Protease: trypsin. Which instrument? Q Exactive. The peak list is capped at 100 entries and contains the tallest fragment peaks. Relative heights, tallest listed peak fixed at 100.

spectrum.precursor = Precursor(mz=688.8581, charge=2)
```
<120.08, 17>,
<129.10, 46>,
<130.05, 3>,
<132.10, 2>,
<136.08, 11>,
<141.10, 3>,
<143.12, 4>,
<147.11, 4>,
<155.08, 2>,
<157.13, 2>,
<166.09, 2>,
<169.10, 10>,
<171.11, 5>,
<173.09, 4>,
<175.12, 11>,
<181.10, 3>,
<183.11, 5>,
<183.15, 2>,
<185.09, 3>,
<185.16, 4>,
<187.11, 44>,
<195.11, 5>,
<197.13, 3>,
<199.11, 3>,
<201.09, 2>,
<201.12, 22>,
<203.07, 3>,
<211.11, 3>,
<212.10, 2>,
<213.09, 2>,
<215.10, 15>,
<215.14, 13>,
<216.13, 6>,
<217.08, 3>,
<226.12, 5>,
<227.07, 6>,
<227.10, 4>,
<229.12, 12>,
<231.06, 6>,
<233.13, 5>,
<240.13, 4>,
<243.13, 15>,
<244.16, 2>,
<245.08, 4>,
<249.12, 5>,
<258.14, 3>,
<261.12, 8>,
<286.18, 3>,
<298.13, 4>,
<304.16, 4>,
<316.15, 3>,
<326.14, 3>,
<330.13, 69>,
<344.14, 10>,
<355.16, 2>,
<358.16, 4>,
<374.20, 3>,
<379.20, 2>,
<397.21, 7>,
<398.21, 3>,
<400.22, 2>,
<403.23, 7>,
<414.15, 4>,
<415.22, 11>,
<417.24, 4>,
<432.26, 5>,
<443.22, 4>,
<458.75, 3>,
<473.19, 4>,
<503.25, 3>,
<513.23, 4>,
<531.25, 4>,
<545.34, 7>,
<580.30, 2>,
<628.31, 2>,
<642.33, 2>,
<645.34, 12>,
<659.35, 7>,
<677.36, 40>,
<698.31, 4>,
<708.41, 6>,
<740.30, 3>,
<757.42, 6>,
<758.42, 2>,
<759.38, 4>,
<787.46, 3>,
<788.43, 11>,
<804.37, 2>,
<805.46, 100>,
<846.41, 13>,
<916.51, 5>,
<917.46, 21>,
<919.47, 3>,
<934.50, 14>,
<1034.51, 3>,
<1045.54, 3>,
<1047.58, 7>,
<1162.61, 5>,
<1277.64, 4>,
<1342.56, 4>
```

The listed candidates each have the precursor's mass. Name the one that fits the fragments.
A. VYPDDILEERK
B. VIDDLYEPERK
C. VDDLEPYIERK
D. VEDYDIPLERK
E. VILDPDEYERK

Answer: C (VDDLEPYIERK). Matched b and y ions by option: 4 for A, 5 for B, 13 for C, 6 for D and 3 for E.

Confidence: 99%
Fragment annotation:
129.10 → y1-H2O
136.08 → immonium Y
147.11 → y1
187.11 → a2
199.11 → int EP-CO
201.12 → int DL-CO
203.07 → int DD-CO
215.10 → b2
215.14 → int LE-CO
227.10 → int EP
229.12 → int DL
231.06 → int DD
233.13 → int PY-CO
243.13 → int LE
261.12 → int PY
286.18 → y2-NH3
330.13 → b3
344.14 → int DDL
358.16 → int DLE
374.20 → int PYI
403.23 → y6^2+
415.22 → a4
432.26 → y3
443.22 → b4
458.75 → y7-H2O^2+
473.19 → int DDLE
503.25 → int LEPY
545.34 → y4
659.35 → int PYIER
708.41 → y5
788.43 → y6-NH3
805.46 → y6
934.50 → y7
1047.58 → y8
1162.61 → y9
1277.64 → y10